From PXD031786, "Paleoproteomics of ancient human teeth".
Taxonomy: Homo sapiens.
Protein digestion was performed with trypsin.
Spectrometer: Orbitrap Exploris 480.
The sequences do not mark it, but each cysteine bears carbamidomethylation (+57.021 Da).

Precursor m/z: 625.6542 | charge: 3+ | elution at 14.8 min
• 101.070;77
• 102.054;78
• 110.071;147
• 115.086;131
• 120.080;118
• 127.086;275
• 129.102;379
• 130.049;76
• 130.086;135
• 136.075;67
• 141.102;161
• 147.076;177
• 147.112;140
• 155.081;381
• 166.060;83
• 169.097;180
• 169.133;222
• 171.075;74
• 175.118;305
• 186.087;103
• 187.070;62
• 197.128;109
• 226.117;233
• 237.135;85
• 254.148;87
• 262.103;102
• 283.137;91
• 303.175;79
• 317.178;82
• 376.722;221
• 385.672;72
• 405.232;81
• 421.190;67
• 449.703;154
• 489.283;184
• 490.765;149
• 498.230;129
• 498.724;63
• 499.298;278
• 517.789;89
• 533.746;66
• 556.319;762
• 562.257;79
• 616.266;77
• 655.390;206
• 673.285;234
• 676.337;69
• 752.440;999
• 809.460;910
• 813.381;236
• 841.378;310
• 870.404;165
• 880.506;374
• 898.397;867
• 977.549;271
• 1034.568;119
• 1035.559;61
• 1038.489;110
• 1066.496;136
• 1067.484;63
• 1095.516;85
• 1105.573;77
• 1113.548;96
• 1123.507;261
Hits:
#1 GDRGETGPAGPAGPVGPVGAR (99%)
Modified residues: none
Formula: C78H127N27O27
Calculated mass: 1873.9395 Da
Explained intensity: 79%
Bonds covered: 13 of 20
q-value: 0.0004
Termini: one end was not made by the enzyme
Order not fixed by the main ion series: G1-T6, P17-V18, G19-A20
Fragment annotation:
y1 175.118
y3 303.175
y5 499.298
y6 556.319
y7 655.390
y8 752.440
y8++ 376.722
y9 809.460
y9++ 405.232
y10 880.506
y11 977.549
y11++ 489.283
y12 1034.568
y12++ 517.789
b6 616.266
b7 673.285
b8++ 385.672
b9 841.378
b9++ 421.190
b10 898.397
b10++ 449.703
b11++ 498.230
b12 1066.496
b12++ 533.746
b13 1123.507
b13++ 562.257
a9 813.381
a10 870.404
a12 1038.489
a13 1095.516
internal-GP-CO 127.086
internal-PA-CO 141.102
internal-GP 155.081
internal-PA 169.097
internal-PV-CO 169.133
internal-GE 187.070
internal-PV 197.128
internal-GPA 226.117
internal-GPV 254.148
internal-GPAG 283.137
immonium E 102.054